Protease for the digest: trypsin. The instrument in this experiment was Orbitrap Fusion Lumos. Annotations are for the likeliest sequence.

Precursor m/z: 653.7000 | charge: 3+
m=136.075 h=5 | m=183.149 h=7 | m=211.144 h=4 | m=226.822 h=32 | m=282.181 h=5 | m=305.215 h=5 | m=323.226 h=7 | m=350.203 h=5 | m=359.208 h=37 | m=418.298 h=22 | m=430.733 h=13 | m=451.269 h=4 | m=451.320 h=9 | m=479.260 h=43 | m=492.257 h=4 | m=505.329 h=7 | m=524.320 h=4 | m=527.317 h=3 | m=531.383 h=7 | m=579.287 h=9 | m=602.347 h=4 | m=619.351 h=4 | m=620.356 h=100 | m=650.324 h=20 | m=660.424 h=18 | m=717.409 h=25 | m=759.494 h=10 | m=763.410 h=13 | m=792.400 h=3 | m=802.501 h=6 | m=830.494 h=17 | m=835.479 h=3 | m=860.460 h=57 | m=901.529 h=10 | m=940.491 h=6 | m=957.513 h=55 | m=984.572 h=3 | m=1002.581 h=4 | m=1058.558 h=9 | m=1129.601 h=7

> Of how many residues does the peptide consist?
The peptide is 16 residues long.

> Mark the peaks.
136.075 (imm(Y)); 183.149 (int(PL-CO)); 211.144 (int(PL)); 282.181 (int(PLA)); 305.215 (tag ion); 418.298 (b1); 430.733 (y8++); 479.260 (y9++); 492.257 (y4); 505.329 (b2); 579.287 (y5); 602.347 (b3-H2O); 620.356 (b3); 650.324 (y6); 717.409 (b4); 763.410 (y7); 802.501 (a5); 830.494 (b5); 860.460 (y8); 901.529 (b6); 940.491 (y9-NH3); 957.513 (y9); 984.572 (b7-H2O); 1002.581 (b7); 1058.558 (y10); 1129.601 (y11)

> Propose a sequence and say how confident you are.
[TMTpro]-LSDPLATPPLASGPYR
Conf.: 99%
Other possibilities: none in contention

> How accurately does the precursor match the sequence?
Against the calculated m/z of 653.7005, the error is -0.8 ppm.

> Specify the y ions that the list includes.
y4, y5, y6, y7, y8, y9, y10 and y11.

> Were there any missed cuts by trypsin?
None were missed.

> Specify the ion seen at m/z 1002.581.
Identity of m/z 1002.581: b7 - the first 7 residues (LSDPLAT), charge 1+.